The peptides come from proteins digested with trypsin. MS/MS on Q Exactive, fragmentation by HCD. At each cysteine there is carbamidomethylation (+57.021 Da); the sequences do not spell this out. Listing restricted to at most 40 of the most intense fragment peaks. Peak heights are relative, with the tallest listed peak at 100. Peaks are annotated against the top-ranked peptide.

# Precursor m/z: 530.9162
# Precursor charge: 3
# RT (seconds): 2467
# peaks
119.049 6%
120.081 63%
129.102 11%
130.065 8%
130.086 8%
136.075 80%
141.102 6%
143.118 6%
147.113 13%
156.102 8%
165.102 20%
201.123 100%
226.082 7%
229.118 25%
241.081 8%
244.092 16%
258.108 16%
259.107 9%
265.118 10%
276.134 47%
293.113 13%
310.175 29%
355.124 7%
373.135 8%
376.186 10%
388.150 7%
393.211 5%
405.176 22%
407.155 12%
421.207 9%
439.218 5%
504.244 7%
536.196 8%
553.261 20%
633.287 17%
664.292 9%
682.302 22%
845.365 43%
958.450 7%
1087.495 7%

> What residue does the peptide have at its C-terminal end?
It is lysine (K).

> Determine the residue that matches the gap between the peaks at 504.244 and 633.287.
Observed 129.043, residue mass 129.043, matched to glutamate (E).

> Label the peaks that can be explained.
immonium F 120.081, y1-H2O 129.102, y1-NH3 130.086, immonium Y 136.075, y1 147.113, a2 201.123, int(EN-H2O) 226.082, b2 229.118, int(EN) 244.092, int(QE) 258.108, int(YE-CO) 265.118, int(FQ) 276.134, int(YE) 293.113, y2 310.175, int(ENE-H2O) 355.124, int(ENE) 373.135, b3 376.186, int(FQE) 405.176, int(YEN) 407.155, y3-H2O 421.207, y3 439.218, b4 504.244, int(YENE) 536.196, y4 553.261, b5 633.287, y5-H2O 664.292, y5 682.302, y6 845.365, y7 958.450, y8 1087.495

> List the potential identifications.
  DIFQEIYENEYK [secure]